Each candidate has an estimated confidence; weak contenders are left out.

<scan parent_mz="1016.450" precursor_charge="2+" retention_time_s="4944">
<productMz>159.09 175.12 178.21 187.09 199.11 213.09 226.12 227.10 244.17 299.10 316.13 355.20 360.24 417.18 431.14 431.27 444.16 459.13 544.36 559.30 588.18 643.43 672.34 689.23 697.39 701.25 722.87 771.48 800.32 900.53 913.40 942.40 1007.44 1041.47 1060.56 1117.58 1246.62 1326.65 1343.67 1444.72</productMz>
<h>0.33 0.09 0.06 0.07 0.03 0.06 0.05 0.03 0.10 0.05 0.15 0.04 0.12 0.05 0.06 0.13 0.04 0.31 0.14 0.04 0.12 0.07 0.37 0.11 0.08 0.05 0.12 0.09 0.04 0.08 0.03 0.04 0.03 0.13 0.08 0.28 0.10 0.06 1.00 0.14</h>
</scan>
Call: C[Pyro-carbamidomethyl]EWETPEGC[Carbamidomethyl]EQVLAGKR (prob. 0.70)
Precursor neutral mass: 2030.885 Da
Peak identities: imm(W) = 159.09 | y1 = 175.12 | internal TP = 199.11 | internal PE = 227.10 | internal EW = 316.13 | y3 = 360.24 | internal WET = 417.18 | a3 = 431.14 | y4 = 431.27 | internal PEGC[Carbamidomethyl] = 444.16 | b3 = 459.13 | y5 = 544.36 | y10++ = 559.30 | b4 = 588.18 | y6 = 643.43 | y12++ = 672.34 | b5 = 689.23 | internal PEGC[Carbamidomethyl]EQ = 701.25 | y13++ = 722.87 | y7 = 771.48 | y8 = 900.53 | precursor-H2O++ = 1007.44 | y9 = 1060.56 | y10 = 1117.58 | y11 = 1246.62 | y12-NH3 = 1326.65 | y12 = 1343.67 | y13 = 1444.72

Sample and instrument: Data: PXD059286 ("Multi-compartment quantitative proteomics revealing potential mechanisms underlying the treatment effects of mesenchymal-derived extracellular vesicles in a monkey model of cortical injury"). Sample species: Macaca mulatta. Conditions of this sample: material: depleted plasma; health: cortical injury of primary motor cortex; time: 14 days after injury (before second infusion). Proteins were proteolysed with trypsin. The peptide ions were fragmented by HCD; the mass spectrometer was Orbitrap Fusion Lumos.